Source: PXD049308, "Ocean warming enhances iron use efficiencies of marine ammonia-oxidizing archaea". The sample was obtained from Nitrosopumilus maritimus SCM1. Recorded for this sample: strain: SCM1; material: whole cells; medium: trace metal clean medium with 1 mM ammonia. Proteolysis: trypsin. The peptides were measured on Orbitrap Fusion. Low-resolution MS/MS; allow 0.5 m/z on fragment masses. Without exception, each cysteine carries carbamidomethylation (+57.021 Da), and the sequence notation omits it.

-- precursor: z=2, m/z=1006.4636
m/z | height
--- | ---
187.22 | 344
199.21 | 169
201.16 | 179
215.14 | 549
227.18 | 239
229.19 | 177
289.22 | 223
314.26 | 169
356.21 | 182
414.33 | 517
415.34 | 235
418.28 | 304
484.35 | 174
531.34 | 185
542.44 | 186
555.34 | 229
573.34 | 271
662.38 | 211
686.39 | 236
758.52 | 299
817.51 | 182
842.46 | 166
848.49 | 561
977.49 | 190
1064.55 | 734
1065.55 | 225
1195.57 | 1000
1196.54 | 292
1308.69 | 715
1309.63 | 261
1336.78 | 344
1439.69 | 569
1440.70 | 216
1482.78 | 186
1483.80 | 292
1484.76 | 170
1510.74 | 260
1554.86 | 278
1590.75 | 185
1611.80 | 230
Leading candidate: DLATTAMLMSEGEMIENR
Reliability: 0.99
Other contenders: none
Calculated monoisotopic mass: 2010.9060 Da
Error: +3.3 ppm
Bonds covered: 13 of 17
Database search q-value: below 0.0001
Organism: Nitrosopumilus maritimus
Observed mass: 2010.913 Da
Interpreted peaks:
y10+ 1195.57
y9+ 1064.55
y11+ 1308.69
y12+ 1439.69
y7+ 848.49
y3+ 418.28
y10+ 13C 1196.54
b6+ 573.34
y11+ 13C 1309.63
y13+ 1510.74
b7-H2O+ 686.39
y14+ 1611.80
b6-H2O+ 555.34
y9+ 13C 1065.55
y2+ 289.22
y12+ 13C 1440.70
y5+ 662.38
y8+ 977.49
y4+ 531.34
b8+ 817.51
a2+ 201.16
b2+ 229.19
b5-H2O+ 484.35